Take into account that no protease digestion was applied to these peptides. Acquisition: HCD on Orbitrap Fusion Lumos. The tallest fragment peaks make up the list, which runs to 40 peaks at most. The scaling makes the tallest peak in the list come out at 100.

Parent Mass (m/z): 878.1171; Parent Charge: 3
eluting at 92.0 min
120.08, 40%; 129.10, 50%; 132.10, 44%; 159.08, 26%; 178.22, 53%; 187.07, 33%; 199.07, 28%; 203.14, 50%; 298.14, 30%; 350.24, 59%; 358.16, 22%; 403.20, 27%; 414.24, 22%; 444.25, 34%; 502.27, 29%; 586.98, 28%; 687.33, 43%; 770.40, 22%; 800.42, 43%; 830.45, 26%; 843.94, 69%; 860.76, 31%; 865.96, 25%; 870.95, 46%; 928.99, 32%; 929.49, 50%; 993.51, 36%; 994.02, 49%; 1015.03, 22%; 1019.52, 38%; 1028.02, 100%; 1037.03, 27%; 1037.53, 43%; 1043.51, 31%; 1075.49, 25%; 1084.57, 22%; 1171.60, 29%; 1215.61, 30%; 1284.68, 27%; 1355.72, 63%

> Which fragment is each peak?
- imm. F, 120.08
- y1, 132.10
- int(DA-28), 159.08
- int(DA), 187.07
- y2, 203.14
- int(IED), 358.16
- int(APSF), 403.20
- b4, 444.25
- int(PSFAV), 502.27
- b6, 687.33
- b14^2, 770.40
- b7, 800.42
- b15^2, 843.94
- b16-17^2, 870.95
- b17^2, 928.99
- b17^2 13C, 929.49
- b18^2, 993.51
- b18^2 13C, 994.02
- b19-18^2, 1028.02
- b19^2, 1037.03
- b19^2 13C, 1037.53
- b9, 1043.51
- b20-18^2, 1084.57
- b10, 1171.60
- b22^2, 1215.61
- b11, 1284.68
- b12, 1355.72

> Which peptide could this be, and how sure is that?
SDKLNEINEKIAPSFAVESIEDAL
Match probability: 0.99